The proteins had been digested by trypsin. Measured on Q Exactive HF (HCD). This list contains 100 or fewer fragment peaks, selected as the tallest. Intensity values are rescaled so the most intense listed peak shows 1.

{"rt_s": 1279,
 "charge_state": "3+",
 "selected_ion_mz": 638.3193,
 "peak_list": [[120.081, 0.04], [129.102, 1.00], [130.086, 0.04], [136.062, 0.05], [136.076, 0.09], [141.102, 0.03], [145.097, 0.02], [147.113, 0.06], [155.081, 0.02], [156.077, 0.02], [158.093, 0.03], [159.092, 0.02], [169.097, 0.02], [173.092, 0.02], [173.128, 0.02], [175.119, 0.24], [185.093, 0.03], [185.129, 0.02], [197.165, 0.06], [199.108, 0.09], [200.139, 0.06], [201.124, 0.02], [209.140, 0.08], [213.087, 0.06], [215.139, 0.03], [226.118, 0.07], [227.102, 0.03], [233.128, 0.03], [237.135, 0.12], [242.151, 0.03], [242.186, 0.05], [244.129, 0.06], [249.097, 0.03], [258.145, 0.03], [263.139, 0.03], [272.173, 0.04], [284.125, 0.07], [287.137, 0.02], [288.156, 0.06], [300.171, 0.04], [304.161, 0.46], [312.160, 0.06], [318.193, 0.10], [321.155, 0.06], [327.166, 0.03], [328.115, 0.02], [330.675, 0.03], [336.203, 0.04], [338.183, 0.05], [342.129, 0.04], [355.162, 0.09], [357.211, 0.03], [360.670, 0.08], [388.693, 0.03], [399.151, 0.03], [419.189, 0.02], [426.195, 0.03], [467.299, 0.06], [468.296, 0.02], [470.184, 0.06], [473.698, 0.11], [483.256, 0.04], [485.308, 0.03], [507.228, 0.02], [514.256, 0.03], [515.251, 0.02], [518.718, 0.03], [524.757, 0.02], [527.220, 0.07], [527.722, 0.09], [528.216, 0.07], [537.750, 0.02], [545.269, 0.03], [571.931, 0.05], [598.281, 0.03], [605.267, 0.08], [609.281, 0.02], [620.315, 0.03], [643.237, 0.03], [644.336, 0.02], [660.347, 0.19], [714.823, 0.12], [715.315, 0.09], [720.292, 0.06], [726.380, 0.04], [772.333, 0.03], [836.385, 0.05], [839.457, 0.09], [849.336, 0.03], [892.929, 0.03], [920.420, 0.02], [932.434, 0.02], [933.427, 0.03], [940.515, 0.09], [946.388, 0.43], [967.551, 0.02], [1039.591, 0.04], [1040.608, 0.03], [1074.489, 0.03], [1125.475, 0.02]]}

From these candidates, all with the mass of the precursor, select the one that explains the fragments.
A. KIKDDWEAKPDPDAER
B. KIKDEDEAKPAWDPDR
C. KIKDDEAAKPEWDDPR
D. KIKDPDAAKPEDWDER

Option: D; peptide: KIKDPDAAKPEDWDER.

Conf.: almost certain
Peak annotations:
m/z 158.093: y1-NH3
m/z 159.092: imm W
m/z 175.119: y1
m/z 242.186: b2
m/z 284.125: int. PDA
m/z 287.137: y2-NH3
m/z 304.161: y2
m/z 328.115: int. DPD
m/z 342.129: int. PED
m/z 355.162: int. PDAA
m/z 357.211: int. IKD
m/z 399.151: int. DPDA
m/z 419.189: y3
m/z 467.299: b4-H2O
m/z 473.698: y7 2+
m/z 483.256: int. PDAAK
m/z 485.308: b4
m/z 537.750: y8 2+
m/z 605.267: y4
m/z 643.237: int. PEDWD
m/z 714.823: y12 2+
m/z 720.292: y5
m/z 772.333: y13 2+
m/z 836.385: y14 2+
m/z 839.457: b8
m/z 849.336: y6
m/z 892.929: y15 2+
m/z 946.388: y7
m/z 967.551: b9
m/z 1074.489: y8